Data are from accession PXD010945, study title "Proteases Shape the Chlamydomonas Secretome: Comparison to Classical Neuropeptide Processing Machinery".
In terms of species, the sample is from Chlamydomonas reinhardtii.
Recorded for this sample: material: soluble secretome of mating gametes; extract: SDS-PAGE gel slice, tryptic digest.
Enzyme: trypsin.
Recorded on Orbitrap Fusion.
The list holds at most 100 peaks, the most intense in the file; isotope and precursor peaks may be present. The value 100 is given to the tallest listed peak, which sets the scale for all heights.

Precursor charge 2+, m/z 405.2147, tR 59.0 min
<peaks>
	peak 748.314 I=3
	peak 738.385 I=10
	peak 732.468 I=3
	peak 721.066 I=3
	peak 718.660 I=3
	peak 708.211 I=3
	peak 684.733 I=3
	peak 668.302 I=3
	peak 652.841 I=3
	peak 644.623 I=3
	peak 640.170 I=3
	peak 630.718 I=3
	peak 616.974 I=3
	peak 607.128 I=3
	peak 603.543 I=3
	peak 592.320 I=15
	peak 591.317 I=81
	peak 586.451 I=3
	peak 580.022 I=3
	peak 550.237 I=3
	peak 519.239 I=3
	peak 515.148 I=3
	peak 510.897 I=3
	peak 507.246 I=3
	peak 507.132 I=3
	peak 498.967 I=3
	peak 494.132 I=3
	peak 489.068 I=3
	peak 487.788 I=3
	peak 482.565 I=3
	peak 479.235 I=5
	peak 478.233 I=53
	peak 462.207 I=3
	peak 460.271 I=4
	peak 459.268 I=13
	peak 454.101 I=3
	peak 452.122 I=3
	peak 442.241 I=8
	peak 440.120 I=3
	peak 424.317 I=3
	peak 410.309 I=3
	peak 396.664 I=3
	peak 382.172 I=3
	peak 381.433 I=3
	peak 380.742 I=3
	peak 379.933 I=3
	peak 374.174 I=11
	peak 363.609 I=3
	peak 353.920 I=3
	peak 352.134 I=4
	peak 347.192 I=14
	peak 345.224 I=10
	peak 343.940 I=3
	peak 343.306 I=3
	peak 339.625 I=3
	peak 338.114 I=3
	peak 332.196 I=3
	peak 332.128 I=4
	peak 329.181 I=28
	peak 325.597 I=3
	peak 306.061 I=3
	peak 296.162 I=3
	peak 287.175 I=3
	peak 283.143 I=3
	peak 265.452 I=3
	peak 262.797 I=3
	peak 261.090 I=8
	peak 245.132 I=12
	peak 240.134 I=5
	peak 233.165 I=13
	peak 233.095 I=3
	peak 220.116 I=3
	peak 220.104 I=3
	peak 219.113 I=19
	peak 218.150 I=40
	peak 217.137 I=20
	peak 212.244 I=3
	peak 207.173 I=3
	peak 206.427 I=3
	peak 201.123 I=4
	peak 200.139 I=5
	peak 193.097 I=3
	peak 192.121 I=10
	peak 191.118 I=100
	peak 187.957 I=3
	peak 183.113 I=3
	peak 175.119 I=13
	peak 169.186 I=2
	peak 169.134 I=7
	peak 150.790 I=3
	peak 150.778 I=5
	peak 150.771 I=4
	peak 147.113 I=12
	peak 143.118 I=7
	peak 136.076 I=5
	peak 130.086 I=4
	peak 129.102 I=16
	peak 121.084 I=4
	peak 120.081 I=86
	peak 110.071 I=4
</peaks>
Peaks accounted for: [(147.113, "y1 +K"), (218.150, "y2 +A"), (347.192, "y3 +E"), (478.233, "y4 +M"), (591.317, "y5 +L"), (296.162, "y5++"), (738.385, "y6 +F"), (219.113, "b2 +AF"), (332.196, "b3 +L"), (129.102, "y1-H2O"), (130.086, "y1-NH3"), (200.139, "y2-H2O"), (201.123, "y2-NH3"), (329.181, "y3-H2O"), (191.118, "a2"), (217.137, "internal LM-CO"), (233.095, "internal ME-CO"), (245.132, "internal LM"), (261.090, "internal ME"), (332.128, "internal MEA"), (374.174, "internal LME"), (120.081, "Imm-F"), (121.084, "Imm-F M+1"), (192.121, "a2 M+1"), (220.116, "b2 M+1"), (479.235, "y4 M+1"), (592.320, "y5 M+1")]
Best hit: AFLMEAK
Certainty: very strong
Other contenders: nothing close
Molecular formula: C37H60N8O10S | Theoretical neutral mass: 808.4153 Da | Mass error: -0.6 ppm | Intensity explained: 67% | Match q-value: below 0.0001 | Observed mass: 808.415 Da